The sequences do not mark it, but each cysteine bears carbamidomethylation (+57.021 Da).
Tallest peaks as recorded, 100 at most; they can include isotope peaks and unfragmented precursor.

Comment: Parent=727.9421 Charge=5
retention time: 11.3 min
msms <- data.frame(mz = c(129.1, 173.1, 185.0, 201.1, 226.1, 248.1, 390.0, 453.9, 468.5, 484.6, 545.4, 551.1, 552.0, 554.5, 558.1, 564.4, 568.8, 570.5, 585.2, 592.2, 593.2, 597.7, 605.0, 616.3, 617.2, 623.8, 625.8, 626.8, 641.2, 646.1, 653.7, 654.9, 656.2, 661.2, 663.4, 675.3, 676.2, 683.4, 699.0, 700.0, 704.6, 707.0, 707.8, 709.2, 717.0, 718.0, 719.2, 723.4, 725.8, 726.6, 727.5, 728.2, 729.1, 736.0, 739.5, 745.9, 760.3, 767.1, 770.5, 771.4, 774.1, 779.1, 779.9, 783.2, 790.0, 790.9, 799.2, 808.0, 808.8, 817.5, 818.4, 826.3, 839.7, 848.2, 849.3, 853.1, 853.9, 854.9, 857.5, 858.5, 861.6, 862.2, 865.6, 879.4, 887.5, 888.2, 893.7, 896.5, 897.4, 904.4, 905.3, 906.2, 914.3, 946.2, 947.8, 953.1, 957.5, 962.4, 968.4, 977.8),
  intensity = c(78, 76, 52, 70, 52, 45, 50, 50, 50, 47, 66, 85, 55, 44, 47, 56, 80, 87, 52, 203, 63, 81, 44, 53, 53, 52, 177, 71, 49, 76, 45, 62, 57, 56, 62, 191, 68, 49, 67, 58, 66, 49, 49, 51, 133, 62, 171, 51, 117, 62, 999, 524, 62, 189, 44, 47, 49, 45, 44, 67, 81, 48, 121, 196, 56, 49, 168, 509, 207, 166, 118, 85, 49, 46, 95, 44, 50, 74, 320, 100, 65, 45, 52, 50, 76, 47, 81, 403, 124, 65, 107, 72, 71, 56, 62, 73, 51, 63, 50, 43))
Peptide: SRGPSPNTHTTGGVTNSASLVGSGNNSGHSGNANANEK, 0.99
Molecular formula: C143H231N53O59
Theoretical neutral mass: 3634.6705 Da
Matched intensity: 25%
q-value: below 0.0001
Explained peaks: b2-H2O 226.1, b13^2+ 625.8, y6 646.1, b14^2+ 675.3, y15^2+ or b24-H2O^3+ 736.0, y7 760.3, b16^2+ 783.2, y17^2+ 808.0, y8 817.5, y18^2+ 857.5, b19-H2O^2+ 896.5, y9 904.4, y20^2+ 957.5

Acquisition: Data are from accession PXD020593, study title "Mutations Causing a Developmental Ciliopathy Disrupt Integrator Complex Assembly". Species listed for the study: Drosophila melanogaster and Homo sapiens. Digest: trypsin. MS instrument: Orbitrap Fusion. Fragment m/z values are accurate only to about 0.5.